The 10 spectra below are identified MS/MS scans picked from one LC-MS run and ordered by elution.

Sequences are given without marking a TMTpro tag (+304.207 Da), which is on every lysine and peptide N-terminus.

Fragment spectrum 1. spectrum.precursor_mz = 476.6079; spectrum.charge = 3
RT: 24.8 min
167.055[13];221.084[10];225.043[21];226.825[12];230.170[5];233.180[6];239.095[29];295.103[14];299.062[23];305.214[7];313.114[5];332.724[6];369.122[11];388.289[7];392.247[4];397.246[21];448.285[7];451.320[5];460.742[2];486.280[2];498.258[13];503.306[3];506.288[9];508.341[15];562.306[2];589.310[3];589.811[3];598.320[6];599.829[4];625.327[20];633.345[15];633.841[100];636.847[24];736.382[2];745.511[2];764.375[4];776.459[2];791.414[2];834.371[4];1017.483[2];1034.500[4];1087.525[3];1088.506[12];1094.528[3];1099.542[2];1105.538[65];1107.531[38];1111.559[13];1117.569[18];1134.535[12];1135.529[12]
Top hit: SNEERGK
Match probability: 90%
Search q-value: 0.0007
Measured neutral mass: 1426.802 Da
Order taken from the database: none
What each peak is: 305.214 (whole tag) | 332.724 (y3++) | 392.247 (b1+) | 397.246 (y4++) | 451.320 (y1+) | 460.742 (b5++) | 506.288 (b2+) | 508.341 (y2+) | 736.382 (a4+) | 764.375 (b4+) | 776.459 (y4-NH3+)

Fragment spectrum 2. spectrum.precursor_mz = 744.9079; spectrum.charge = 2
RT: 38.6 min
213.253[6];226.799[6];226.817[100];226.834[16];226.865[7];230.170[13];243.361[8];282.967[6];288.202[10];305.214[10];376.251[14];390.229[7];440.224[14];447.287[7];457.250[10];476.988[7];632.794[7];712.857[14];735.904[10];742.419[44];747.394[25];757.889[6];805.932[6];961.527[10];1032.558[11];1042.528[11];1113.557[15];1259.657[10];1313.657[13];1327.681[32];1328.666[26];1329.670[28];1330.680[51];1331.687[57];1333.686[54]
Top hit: AAQGDITAPGGAR
Match probability: 90%
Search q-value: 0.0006
Measured neutral mass: 1487.801 Da
Order taken from the database: Q3-D5, I6-T7, P9-R13
What each peak is: 305.214 (whole tag) | 376.251 (b1+) | 440.224 (y5-NH3+) | 447.287 (b2+) | 457.250 (y5+) | 735.904 (p-H2O++) | 742.419 (y8+) | 747.394 (b5+) | 961.527 (b7+) | 1032.558 (b8+) | 1042.528 (y11+) | 1113.557 (y12+)

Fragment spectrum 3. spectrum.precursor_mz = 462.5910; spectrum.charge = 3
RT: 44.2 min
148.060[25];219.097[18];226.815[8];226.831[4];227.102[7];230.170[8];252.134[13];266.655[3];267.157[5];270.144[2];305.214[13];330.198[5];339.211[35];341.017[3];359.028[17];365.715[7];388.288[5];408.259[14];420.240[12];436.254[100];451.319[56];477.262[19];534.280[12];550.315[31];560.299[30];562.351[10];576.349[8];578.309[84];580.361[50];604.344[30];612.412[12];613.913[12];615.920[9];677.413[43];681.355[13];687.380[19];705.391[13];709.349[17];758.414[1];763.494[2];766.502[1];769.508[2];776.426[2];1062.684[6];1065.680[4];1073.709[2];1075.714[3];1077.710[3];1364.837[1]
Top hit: DGTMPEK
Match probability: 99%
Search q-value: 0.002
Measured neutral mass: 1384.751 Da
Order taken from the database: none
What each peak is: 227.102 (int PE) | 305.214 (whole tag) | 339.211 (y3++) | 420.240 (b1+) | 451.319 (y1+) | 477.262 (b2+) | 550.315 (a3+) | 560.299 (b3-H2O+) | 562.351 (y2-H2O+) | 578.309 (b3+) | 580.361 (y2+) | 677.413 (y3+) | 681.355 (a4+) | 709.349 (b4+)

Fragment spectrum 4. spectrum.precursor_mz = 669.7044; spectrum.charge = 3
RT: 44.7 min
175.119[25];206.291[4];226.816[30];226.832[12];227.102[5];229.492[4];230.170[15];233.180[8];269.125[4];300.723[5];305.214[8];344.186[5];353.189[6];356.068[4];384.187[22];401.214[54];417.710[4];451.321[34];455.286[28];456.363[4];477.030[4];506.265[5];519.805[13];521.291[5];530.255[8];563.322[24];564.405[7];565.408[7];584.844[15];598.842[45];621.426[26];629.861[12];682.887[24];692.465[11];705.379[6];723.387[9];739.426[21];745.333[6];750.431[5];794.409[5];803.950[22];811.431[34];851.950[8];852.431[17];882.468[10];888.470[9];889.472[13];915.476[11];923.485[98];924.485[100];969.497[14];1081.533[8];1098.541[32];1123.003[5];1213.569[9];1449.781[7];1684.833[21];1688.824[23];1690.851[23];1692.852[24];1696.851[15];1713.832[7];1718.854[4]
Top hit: GKDESAPALEPER
Match probability: 99%
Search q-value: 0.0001
Measured neutral mass: 2006.091 Da
Order taken from the database: G1-K2, P7-A8, P11-E12
What each peak is: 175.119 (y1+) | 305.214 (whole tag) | 384.187 (y3-NH3+) | 401.214 (y3+) | 455.286 (b3++) | 519.805 (b4++) | 530.255 (y4+) | 563.322 (b5++) | 598.842 (b6++) | 682.887 (b8++) | 739.426 (b9++) | 794.409 (y7-NH3+) | 803.950 (b10++) | 811.431 (y7+) | 882.468 (y8+) | 969.497 (y9+) | 1098.541 (y10+) | 1213.569 (y11+)

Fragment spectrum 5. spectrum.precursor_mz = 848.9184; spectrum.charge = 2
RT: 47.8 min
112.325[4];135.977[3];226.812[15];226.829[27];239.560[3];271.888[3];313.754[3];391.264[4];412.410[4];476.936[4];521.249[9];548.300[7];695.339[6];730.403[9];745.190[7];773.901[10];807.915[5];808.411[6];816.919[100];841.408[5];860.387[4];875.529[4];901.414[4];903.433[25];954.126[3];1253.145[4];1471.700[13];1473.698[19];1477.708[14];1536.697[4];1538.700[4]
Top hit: NEM[Oxidation]VPGVEGGMTR
Match probability: 90%
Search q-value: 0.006
Measured neutral mass: 1695.822 Da
Order taken from the database: N1-E2, P5-E8, G9-R13
What each peak is: 391.264 (a1+) | 521.249 (y5+) | 548.300 (b2+) | 695.339 (b3+) | 730.403 (b4-CH4SO+) | 816.919 (p-CH4SO++) | 903.433 (y9+)

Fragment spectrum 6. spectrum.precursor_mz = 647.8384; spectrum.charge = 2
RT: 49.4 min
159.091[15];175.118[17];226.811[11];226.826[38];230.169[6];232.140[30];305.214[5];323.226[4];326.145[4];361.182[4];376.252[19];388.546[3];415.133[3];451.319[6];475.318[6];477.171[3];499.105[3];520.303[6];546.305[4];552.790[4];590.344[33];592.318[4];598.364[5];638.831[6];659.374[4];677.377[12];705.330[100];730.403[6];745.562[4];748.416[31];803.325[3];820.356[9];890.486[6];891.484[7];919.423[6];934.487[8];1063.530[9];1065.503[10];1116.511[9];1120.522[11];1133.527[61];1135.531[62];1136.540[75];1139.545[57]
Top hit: AVDSAWEGR
Match probability: 99%
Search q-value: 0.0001
Measured neutral mass: 1293.662 Da
Order taken from the database: none
What each peak is: 159.091 (imm(W)) | 175.118 (y1+) | 232.140 (y2+) | 305.214 (whole tag) | 361.182 (y3+) | 376.252 (b1+) | 475.318 (b2+) | 590.344 (b3+) | 638.831 (p-H2O++) | 677.377 (b4+) | 705.330 (y6+) | 730.403 (b5-H2O+) | 748.416 (b5+) | 803.325 (y7-NH3+) | 820.356 (y7+) | 919.423 (y8+) | 934.487 (b6+) | 1063.530 (b7+)

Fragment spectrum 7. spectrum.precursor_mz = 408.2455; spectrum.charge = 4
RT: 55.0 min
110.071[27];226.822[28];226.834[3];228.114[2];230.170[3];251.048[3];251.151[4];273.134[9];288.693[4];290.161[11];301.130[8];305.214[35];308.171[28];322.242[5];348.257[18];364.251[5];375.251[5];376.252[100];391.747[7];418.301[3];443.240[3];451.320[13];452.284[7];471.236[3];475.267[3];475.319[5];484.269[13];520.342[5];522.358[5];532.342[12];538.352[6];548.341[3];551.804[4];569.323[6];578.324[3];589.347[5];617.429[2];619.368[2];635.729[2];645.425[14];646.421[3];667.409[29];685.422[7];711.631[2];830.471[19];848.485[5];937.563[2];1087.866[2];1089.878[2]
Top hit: AVGLHYFSK
Match probability: 99%
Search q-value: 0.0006
Measured neutral mass: 1628.953 Da
Order taken from the database: none
What each peak is: 110.071 (imm(H)) | 251.151 (int LH) | 273.134 (int HY-CO) | 301.130 (int HY) | 305.214 (whole tag) | 308.171 (int GLH) | 348.257 (a1+) | 376.252 (b1+) | 391.747 (b5++) | 451.320 (y1+) | 471.236 (int GLHY) | 475.319 (b2+) | 484.269 (y5-H2O++) | 520.342 (y2-H2O+) | 532.342 (b3+) | 538.352 (y2+) | 569.323 (y7-H2O++) | 578.324 (y7++) | 617.429 (a4+) | 645.425 (b4+) | 667.409 (y3-H2O+) | 685.422 (y3+) | 830.471 (y4-H2O+) | 848.485 (y4+)

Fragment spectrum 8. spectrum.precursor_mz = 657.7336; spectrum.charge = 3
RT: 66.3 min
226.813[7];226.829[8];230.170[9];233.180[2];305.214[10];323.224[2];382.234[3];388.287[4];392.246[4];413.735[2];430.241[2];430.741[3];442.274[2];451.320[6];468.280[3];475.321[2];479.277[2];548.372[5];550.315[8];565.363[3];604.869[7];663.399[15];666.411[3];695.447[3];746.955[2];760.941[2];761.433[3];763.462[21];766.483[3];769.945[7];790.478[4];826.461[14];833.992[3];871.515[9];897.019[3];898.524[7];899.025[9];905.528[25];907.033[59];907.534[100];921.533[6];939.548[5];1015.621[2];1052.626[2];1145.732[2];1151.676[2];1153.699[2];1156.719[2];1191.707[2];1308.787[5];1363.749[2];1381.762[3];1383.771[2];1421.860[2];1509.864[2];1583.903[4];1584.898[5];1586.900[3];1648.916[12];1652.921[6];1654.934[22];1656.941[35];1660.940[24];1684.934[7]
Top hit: SSAIYLLRPTNK
Match probability: 99%
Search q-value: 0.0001
Measured neutral mass: 1970.179 Da
Order taken from the database: none
What each peak is: 305.214 (whole tag) | 382.234 (y4++) | 392.246 (b1+) | 451.320 (y1+) | 479.277 (b2+) | 550.315 (b3+) | 565.363 (y2+) | 604.869 (b8++) | 663.399 (b4+) | 666.411 (y3+) | 746.955 (y10++) | 760.941 (b11++) | 763.462 (y4+) | 790.478 (y11++) | 826.461 (b5+) | 921.533 (b6-H2O+) | 939.548 (b6+) | 1015.621 (y6-NH3+) | 1052.626 (b7+) | 1145.732 (y7+) | 1191.707 (b8-NH3+) | 1308.787 (y8+)

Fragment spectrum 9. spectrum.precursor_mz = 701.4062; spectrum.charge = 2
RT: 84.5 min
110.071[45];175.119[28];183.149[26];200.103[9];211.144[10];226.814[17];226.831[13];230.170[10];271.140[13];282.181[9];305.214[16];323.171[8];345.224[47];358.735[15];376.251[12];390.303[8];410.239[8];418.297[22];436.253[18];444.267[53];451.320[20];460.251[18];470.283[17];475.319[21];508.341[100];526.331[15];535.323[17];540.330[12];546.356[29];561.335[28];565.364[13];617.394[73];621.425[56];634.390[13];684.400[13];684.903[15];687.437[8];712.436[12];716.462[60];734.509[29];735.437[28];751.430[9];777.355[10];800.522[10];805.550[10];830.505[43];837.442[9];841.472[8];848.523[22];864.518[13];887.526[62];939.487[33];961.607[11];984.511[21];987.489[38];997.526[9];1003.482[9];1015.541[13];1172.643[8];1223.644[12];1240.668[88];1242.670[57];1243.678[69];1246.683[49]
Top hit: LFFESSLVR
Match probability: 90%
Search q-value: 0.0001
Measured neutral mass: 1400.798 Da
Order taken from the database: L7-V8
What each peak is: 175.119 (y1+) | 305.214 (whole tag) | 390.303 (a1+) | 418.297 (b1+) | 561.335 (y5+) | 565.364 (b2+) | 712.436 (b3+) | 837.442 (y7+) | 841.472 (b4+) | 984.511 (y8+) | 997.526 (b6-H2O+) | 1015.541 (b6+)
Likely also present: AVAAVNGPIAQALIGK, charge 3, m/z 701.10; its peaks: 451.320 (y1+) | 475.319 (b2+) | 508.341 (y2+) | 546.356 (b3+) | 617.394 (b4+) | 621.425 (y3+) | 716.462 (b5+) | 734.509 (y4+) | 805.550 (y5+) | 830.505 (b6+) | 887.526 (b7+)

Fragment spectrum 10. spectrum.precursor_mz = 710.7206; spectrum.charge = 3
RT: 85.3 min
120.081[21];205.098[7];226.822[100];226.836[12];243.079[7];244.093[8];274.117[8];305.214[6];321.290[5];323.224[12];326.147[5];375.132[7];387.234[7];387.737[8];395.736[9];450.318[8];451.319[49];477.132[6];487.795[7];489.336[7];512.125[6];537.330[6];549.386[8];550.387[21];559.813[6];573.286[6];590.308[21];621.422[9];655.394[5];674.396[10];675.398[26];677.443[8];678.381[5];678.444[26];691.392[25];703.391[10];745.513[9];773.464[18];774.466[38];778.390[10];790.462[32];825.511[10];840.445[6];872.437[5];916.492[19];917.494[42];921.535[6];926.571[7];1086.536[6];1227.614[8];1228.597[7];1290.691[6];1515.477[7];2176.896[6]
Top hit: SDLAVIAAMNHIGVAMGR
Match probability: 90%
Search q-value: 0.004
Measured neutral mass: 2129.140 Da
Order taken from the database: S1-A4, A7-N10, G13-R18
What each peak is: 305.214 (whole tag) | 573.286 (y6-NH3+) | 590.308 (y6+) | 691.392 (b4+) | 703.391 (y7+) | 790.462 (b5+) | 840.445 (y8+) | 1227.614 (y12+) | 1290.691 (b10+)

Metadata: Digestion was done with trypsin. The peptides were measured on Orbitrap Fusion Lumos.